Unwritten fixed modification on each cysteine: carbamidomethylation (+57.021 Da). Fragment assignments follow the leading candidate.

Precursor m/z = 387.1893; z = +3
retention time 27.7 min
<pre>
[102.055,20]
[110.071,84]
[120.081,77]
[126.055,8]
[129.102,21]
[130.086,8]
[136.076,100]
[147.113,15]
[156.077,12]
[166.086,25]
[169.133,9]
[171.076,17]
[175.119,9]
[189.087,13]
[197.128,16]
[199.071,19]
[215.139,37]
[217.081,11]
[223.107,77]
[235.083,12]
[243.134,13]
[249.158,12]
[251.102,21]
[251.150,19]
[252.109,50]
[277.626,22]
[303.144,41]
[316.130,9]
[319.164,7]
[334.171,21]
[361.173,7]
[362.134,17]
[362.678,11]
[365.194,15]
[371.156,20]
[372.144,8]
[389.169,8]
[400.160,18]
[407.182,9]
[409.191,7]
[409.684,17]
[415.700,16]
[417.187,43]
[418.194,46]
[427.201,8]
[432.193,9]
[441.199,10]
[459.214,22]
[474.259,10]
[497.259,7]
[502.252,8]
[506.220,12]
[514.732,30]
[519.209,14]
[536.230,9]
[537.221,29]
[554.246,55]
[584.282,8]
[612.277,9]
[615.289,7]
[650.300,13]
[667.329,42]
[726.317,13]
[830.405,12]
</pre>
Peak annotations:
  166.086 y1 +F
  303.144 y2 +H
  417.187 y3 +N
  554.246 y4 +H
  277.626 y4(2+)
  667.329 y5 +L
  334.171 y5(2+)
  415.700 y6(2+) +Y
  459.214 y7(2+) +S
  243.134 b2 +IE
  400.160 y3-17
  536.230 y4-18
  537.221 y4-17
  650.300 y5-17
  514.732 y8-18(2+)
  215.139 a2
  189.087 internal ES-28
  199.071 internal ES-18
  217.081 internal ES
  223.107 internal SY-28
  251.102 internal SY
  251.150 internal LH
  252.109 internal HN
  365.194 internal LHN
  389.169 internal HNH
  502.252 internal LHNH
  102.055 imm E
  110.071 imm H
  120.081 imm F
  136.076 imm Y
Candidate: IESYLHNHF 0.99
PTMs: none
Formula: C54H74N14O15
Intensity explained: 70%
Backbone bonds with an ion: 7 of 8
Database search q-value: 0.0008
Residues the ladder does not order: I1-E2

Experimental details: Recorded for this sample: run type: standard; material: synthetic tryptic peptide pool. MS instrument: Orbitrap Fusion ETD | fragmentation: HCD. Origin: chemical peptide synthesis.